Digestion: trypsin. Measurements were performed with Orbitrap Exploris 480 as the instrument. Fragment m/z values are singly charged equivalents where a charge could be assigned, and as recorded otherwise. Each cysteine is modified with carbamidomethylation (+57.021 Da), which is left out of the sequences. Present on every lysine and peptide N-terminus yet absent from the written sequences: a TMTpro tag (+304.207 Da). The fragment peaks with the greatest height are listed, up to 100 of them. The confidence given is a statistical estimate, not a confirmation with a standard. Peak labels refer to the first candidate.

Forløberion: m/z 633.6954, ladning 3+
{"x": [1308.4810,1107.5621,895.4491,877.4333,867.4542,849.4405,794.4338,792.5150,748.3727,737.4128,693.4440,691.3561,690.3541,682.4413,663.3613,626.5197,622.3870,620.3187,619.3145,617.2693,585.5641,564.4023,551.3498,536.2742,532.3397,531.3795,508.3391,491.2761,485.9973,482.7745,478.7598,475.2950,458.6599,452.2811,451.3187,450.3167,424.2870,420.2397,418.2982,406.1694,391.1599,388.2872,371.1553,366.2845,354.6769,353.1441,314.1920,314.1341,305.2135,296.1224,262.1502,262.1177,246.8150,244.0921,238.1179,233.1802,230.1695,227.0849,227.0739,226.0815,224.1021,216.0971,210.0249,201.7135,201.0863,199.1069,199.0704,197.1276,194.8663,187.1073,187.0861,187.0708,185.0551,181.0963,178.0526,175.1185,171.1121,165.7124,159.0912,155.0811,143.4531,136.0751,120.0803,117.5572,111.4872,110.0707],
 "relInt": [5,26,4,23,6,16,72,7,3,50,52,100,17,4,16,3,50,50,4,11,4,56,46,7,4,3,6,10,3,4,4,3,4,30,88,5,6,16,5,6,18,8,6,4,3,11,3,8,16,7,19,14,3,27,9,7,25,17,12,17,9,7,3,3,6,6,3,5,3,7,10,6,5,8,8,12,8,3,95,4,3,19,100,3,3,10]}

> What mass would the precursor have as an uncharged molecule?
1898.064 Da = 3 × (m/z − 1.00728).

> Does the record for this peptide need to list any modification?
No reportable modification.

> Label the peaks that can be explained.
120.0803: F immonium, 451.3187: y(1), 794.4338: b(5), 564.4023: y(2), 693.4440: y(3), 622.3870: b(3), 737.4128: b(4), 551.3498: b(2), 452.2811: b(1), 244.0921: ADG internal, 1107.5621: b(8), 305.2135: cleaved tag, 314.1341: PTD internal, 171.1121: VA internal, 181.0963: PT-18 internal, 792.5150: y(4), 296.1224: PTD-18 internal, 424.2870: a(1), 199.1069: PT internal, 371.1553: DGPT internal, 187.0708: AD internal, 155.0811: GP internal

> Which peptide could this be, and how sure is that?
FVADGPTDVELK (high, 99%)

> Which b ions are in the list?
b1, b2, b3, b4, b5 and b8.

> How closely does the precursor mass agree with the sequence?
The calculated m/z equals 633.6955; accordingly, the error equals -0.1 ppm.